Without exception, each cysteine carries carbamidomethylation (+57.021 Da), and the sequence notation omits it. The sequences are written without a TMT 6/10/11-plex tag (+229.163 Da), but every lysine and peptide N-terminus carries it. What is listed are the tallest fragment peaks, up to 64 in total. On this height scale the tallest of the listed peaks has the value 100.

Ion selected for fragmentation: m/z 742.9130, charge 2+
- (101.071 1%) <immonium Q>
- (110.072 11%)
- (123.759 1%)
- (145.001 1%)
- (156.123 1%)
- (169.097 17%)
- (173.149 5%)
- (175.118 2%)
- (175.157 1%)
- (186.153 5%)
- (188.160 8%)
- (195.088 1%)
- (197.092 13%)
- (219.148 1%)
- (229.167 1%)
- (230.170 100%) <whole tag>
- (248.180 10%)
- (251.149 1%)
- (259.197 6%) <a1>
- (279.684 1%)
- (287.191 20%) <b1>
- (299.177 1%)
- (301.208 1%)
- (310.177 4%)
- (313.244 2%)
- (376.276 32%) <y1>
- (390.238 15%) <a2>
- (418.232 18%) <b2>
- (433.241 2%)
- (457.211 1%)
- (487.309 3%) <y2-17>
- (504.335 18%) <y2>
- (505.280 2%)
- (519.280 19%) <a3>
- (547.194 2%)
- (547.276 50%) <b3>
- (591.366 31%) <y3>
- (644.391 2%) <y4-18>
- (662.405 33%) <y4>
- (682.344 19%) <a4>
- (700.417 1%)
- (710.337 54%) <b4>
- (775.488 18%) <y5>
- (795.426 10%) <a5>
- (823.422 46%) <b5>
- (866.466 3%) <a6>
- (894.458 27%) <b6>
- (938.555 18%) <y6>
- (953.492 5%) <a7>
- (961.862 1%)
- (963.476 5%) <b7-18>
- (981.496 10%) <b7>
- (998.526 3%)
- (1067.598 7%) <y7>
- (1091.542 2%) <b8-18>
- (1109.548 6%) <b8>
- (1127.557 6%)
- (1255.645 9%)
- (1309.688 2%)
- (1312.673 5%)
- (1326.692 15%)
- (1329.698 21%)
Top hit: GMEYLASQK
P(correct): 0.99
Modified residues: only the fixed ones
Chemical formula: C60[13C]8H111N13[15N]2O19S
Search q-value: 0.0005
Neutral mass: 1483.811 Da

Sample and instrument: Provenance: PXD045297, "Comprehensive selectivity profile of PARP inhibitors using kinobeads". The analysed material came from Homo sapiens. Conditions of this sample: material: lysate mix of HEK293, K-562, HepG2 cells and placenta; method: kinobeads pull-down, TMT labelled. The proteins were cleaved with trypsin.